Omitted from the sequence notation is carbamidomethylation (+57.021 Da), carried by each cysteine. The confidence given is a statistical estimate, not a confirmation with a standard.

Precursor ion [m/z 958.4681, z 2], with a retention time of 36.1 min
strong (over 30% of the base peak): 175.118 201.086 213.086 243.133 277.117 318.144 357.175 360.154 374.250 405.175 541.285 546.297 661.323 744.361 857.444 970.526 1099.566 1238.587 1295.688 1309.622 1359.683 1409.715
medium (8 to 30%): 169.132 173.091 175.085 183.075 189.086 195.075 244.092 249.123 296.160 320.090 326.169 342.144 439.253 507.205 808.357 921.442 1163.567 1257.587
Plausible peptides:
1. EALENPVELLM(ox)N(deam)GDAKR (99%)
PTMs: oxidation on M11 and deamidation on N12
Formula: C80H134N22O30S
Explained intensity: 64%
Bonds covered: 9 of 16
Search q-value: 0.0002
Source protein: Dihydrolipoyllysine-residue succinyltransferase component of 2-oxoglutarate dehydrogenase complex (Fjoh_1255, A5FKI1)
Residues: 395-411
Protein's organism: Flavobacterium johnsoniae
Order not shown by the fragments: E1-A2, L3-N5, P6-V7, E8-L9, G13-D14, A15-K16
Peak identities: 546.297 y(5), 1295.688 y(12)-CH4SO, 374.250 y(3), 661.323 y(6), 201.086 b(2), 857.444 y(8)-CH4SO, 1359.683 y(12), 970.526 y(9)-CH4SO, 744.361 y(7)-CH4SO, 357.175 internal LEN, 175.118 y(1), 1238.587 b(11)-NH3, 1099.566 y(10)-CH4SO, 320.090 internal M(ox)N(deam)G, 1163.567 y(10), 326.169 internal PVE, 439.253 internal PVEL, 808.357 y(7), 183.075 b(2)-H2O, 296.160 b(3)-H2O, 244.092 internal GDA, 921.442 y(8), 173.091 a(2)

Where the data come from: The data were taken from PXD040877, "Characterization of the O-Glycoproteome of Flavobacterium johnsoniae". Organism(s): Flavobacterium johnsoniae UW101. Conditions of this sample: strain: UW101; material: soluble fraction; extract: SDS-PAGE gel bands, trypsin digest. Digested with trypsin. These spectra were measured on Orbitrap Fusion Lumos.